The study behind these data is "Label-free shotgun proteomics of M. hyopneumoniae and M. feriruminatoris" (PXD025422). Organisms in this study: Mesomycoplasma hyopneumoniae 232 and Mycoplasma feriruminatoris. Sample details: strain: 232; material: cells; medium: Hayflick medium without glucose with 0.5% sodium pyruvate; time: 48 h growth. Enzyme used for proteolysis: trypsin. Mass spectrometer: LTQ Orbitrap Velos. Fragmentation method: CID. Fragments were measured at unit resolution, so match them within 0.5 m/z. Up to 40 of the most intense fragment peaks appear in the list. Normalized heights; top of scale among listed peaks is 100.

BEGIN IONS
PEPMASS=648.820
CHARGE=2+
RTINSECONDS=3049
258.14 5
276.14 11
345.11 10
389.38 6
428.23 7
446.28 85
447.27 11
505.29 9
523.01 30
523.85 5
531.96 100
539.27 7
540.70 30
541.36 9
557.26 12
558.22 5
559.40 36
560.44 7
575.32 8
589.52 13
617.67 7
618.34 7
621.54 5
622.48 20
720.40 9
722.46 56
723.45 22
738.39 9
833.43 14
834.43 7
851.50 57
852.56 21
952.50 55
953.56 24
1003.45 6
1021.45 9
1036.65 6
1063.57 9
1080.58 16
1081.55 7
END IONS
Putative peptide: TDQTEYIGIEK 0.99
Modified residues: none
Elemental formula: C56H89N13O22
Theoretical neutral mass: 1295.6245 Da
Matched intensity: 85%
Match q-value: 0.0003
From protein: Glycerophosphoryl diester phosphodiesterase (glpQ, Q600Y6)
Neutral mass: 1295.625 Da
Stretches of unproven order: T1-D2, E10-K11
Marked peaks: 276.14 y2 +EK | 389.38 y3 +I | 446.28 y4 +G | 559.40 y5 +I | 722.46 y6 +Y | 851.50 y7 +E | 952.50 y8 +T | 1080.58 y9 +Q | 540.70 y9 2+ | 345.11 b3 +TDQ | 575.32 b5 +TE | 738.39 b6 +Y | 1021.45 b9 +IGI | 258.14 y2-H2O | 1063.57 y9-NH3 | 531.96 y9-H2O 2+ | 589.52 y10-H2O 2+ | 428.23 b4-H2O | 557.26 b5-H2O | 720.40 b6-H2O | 1003.45 b9-H2O | 833.43 b7-H2O or y7-H2O | 447.27 y4 M+1 | 560.44 y5 M+1 | 723.45 y6 M+1 | 852.56 y7 M+1 | 953.56 y8 M+1 | 1081.55 y9 M+1